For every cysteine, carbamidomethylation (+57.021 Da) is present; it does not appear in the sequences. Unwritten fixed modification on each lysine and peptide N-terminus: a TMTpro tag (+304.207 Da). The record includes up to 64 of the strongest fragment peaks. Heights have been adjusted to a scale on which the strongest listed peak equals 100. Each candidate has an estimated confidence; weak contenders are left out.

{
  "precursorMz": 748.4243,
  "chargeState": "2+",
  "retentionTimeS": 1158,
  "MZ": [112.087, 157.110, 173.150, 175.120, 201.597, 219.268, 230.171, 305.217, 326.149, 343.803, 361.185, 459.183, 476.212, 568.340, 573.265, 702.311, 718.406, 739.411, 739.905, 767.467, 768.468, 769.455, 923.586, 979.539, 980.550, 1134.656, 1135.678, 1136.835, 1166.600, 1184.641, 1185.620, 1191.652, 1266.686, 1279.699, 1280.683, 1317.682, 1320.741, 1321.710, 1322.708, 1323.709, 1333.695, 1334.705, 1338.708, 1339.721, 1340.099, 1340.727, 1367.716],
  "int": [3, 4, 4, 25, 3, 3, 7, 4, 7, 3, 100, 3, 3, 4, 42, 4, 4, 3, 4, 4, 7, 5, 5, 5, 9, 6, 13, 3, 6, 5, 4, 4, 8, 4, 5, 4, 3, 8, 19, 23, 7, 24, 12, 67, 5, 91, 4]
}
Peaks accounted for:
| m/z | ion |
|---|---|
| 175.120 | y1 +R |
| 361.185 | y3 +GE |
| 476.212 | y4 +D |
| 573.265 | y5 +P |
| 702.311 | y6 +E |
| 923.586 | b3 +GKE |
| 1135.678 | b5 +PD |
| 568.340 | b5²⁺ |
| 157.110 | y1-H2O |
| 459.183 | y4-NH3 |
| 739.905 | parent-NH3²⁺ |
| 112.087 | imm R-NH3 |
| 305.217 | intact tag |
Suggested sequence: GKEPDGER [0.99]
Mods: only the fixed ones | Formula: C51[13C]14H108N14[15N]4O21 | Mass error: +3.5 ppm | Matched intensity: 36% | Bond coverage: 5 of 7 | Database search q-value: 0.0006 | Source protein: CB1 cannabinoid receptor-interacting protein 1 (Cnrip1, Q5M8N0) | Residues: 75-82 | Observed mass: 1494.834 Da | Residues the ladder does not order: G1-K2, G6-E7

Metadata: This sample is of Mus musculus origin. Recorded for this sample: material: medial prefrontal cortex. enzyme=trypsin. Measured on Orbitrap Fusion Lumos.